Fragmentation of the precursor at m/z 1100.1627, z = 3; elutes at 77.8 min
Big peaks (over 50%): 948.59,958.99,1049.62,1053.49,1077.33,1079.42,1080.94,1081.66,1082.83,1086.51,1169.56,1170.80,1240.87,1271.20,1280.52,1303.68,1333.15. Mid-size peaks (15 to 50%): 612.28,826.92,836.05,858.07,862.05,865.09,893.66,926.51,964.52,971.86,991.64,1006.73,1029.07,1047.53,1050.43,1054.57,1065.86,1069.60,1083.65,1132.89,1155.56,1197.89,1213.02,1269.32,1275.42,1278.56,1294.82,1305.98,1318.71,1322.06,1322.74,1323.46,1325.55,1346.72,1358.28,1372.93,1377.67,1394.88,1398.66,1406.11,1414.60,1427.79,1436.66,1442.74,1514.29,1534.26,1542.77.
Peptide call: AENIEVSDDEVNAELQK(carb)MADQYQMEVEK - 35%
Precursor neutral mass: 3297.466 Da
Matched peaks:
| m/z | ion |
|---|---|
| 926.51 | y7 |
| 964.52 | b17²⁺ |
| 1049.62 | y17²⁺ |
| 1065.86 | b19²⁺ |
| 1169.56 | y9 |
| 1278.56 | y21²⁺ |
| 1322.06 | y22²⁺ |
| 1542.77 | y12 |

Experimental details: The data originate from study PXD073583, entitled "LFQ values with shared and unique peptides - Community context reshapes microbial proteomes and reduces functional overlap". Protein cleavage by trypsin. Fragmented using CID. The fragment scans are low resolution (about ±0.5 m/z).